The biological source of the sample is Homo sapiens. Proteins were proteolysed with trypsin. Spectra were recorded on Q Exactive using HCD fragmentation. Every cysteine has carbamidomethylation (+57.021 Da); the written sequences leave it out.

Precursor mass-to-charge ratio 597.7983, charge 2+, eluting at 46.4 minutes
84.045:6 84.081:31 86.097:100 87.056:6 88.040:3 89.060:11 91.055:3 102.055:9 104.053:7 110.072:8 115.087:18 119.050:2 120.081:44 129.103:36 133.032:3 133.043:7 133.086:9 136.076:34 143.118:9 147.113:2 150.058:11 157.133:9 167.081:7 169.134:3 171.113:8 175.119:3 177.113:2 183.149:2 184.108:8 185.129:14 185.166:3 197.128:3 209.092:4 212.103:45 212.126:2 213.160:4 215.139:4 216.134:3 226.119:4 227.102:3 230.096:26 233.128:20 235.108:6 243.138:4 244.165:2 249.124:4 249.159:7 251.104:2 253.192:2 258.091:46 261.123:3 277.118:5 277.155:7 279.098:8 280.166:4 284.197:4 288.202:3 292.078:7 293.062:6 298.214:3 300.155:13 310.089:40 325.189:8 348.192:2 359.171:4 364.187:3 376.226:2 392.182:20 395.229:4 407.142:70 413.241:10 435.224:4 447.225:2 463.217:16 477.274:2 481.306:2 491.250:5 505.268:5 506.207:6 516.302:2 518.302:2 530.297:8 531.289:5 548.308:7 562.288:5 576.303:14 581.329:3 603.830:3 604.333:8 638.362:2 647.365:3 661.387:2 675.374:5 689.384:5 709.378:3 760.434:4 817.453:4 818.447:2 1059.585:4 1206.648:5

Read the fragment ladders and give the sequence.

The precursor ion (m/z 597.7983, charge 2+) has a neutral mass of 1193.582 Da.

For the y series, read from the C-terminus and start from water plus a proton (19.018):
y1 150.058: +131.040 = M
y2 310.089: +160.031 = C(+57.02)
y3 407.142: +97.053 = P
y4 506.207: +99.065 = V
Intact peptide (MH+) less the final y ion: 688.38 = a gap of unknown composition

b-ion ladder, read starting at the N-terminus, from a single proton (1.007):
b2 185.129: +184.122 = maybe A + L/I; order not shown
b3 298.214: +113.085 = L/I
b4 413.241: +115.027 = D
b5 576.303: +163.062 = Y
b6 689.384: +113.081 = L/I

What the steps support is [184.122 Da]LDYLVPCM; they leave the rest open. L is written for L/I.

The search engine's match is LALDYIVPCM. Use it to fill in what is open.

LA weighs 184.121, for the gap of 184.122.
Peptide mass: 1193.582 Da (calculated).

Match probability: 0.99
Fragment matches:
- y1, 150.058
- y2, 310.089
- y3, 407.142
- y4, 506.207
- b2, 185.129
- b3, 298.214
- b4, 413.241
- b5, 576.303
- b6, 689.384
- y2-18, 292.078
- b4-18, 395.229
- a2, 157.133
- a5, 548.308
- int(ALD), 300.155
- int(YIV), 376.226
- int(LDY), 392.182
- int(ALDY), 463.217
- int(DYIV), 491.250
- int(LDYI), 505.268
- imm. L/I, 86.097
- imm. D, 88.040
- imm. M, 104.053
- imm. C(cam), 133.043
- imm. Y, 136.076